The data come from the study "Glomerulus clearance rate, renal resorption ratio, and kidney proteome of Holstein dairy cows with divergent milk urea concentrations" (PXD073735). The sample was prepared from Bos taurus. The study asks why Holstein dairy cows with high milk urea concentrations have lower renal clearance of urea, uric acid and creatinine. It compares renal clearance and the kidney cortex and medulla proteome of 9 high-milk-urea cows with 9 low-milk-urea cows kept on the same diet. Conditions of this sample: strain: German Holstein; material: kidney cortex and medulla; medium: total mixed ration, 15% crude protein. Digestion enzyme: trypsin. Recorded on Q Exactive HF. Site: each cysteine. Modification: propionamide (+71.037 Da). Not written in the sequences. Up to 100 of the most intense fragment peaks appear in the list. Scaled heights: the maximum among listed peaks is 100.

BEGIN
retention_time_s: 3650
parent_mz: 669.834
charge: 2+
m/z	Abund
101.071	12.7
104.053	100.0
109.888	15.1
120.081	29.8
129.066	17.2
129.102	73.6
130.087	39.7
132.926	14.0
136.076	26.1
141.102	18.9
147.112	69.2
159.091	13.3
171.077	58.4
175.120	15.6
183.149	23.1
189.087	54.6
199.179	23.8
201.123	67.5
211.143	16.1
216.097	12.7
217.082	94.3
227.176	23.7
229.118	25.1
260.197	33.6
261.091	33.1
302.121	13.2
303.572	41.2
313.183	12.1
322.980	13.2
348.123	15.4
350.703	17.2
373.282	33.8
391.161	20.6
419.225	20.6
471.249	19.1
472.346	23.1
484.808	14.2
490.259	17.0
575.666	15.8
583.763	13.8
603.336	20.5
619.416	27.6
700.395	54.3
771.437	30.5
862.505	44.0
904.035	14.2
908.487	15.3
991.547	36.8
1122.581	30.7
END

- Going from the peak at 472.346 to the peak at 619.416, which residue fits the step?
  It works out to 147.070, which fits phenylalanine (F) (residue mass 147.068).

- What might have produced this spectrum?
  TDMENEFVIIK
Estimated confidence: 99%

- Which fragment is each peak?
  immonium M: 104.053
immonium F: 120.081
y1-H2O: 129.102
y1-NH3: 130.087
y1: 147.112
a2: 189.087
internal-II-CO: 199.179
b2: 217.082
internal-II: 227.176
y2: 260.197
internal-ME: 261.091
b3: 348.123
y3: 373.282
internal-NEF: 391.161
y4: 472.346
y5: 619.416
y7: 862.505
y8: 991.547
y9: 1122.581

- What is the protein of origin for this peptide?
  Keratin, type II cytoskeletal 8 (KRT8, P05786), residues 194 to 204; it is shared, with other genes numbering 1.

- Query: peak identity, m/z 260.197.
  The peak at m/z 260.197 belongs to y2, i.e. the last 2 residues (IK), charge 1+.

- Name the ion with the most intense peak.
  At m/z 104.053: immonium M, corresponding to the immonium ion of methionine.

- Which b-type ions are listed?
  b2 and b3.